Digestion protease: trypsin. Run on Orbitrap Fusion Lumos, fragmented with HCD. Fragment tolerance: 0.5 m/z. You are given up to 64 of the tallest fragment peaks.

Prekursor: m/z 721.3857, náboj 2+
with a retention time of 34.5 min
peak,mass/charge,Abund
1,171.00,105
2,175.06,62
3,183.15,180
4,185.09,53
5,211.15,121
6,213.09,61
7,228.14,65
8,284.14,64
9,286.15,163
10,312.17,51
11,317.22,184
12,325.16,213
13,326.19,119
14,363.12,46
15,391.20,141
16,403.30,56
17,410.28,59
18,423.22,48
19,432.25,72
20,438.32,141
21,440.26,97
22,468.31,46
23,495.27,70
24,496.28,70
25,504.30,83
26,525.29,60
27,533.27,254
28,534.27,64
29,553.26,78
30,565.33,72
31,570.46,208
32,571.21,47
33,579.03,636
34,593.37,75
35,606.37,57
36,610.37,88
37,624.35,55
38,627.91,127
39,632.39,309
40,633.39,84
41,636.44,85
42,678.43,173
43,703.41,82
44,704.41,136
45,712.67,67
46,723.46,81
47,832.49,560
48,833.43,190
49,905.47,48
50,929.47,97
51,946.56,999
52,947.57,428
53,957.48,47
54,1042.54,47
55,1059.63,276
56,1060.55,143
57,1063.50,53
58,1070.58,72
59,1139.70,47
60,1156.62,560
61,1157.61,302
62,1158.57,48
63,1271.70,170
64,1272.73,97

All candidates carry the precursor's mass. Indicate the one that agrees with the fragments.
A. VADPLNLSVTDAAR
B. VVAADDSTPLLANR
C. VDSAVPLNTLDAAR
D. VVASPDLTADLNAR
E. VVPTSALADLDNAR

A; VADPLNLSVTDAAR. Matches (b and y ions) = 17 for A, 2 for B, 4 for C, 1 for D and 2 for E.

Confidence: 99%
Marked peaks: 175.06 (y1 +R), 317.22 (y3 +AA), 432.25 (y4 +D), 533.27 (y5 +T), 632.39 (y6 +V), 832.49 (y8 +LS), 946.56 (y9 +N), 1059.63 (y10 +L), 1156.62 (y11 +P), 579.03 (y11^2+), 1271.70 (y12 +D), 636.44 (y12^2+), 171.00 (b2 +VA), 286.15 (b3 +D), 496.28 (b5 +PL), 610.37 (b6 +N), 723.46 (b7 +L), 228.14 (y2-18), 929.47 (y9-17), 1042.54 (y10-17), 1139.70 (y11-17), 593.37 (b6-17), 468.31 (a5), 534.27 (y5 isotope), 633.39 (y6 isotope), 833.43 (y8 isotope), 947.57 (y9 isotope), 1060.55 (y10 isotope), 1157.61 (y11 isotope), 1272.73 (y12 isotope)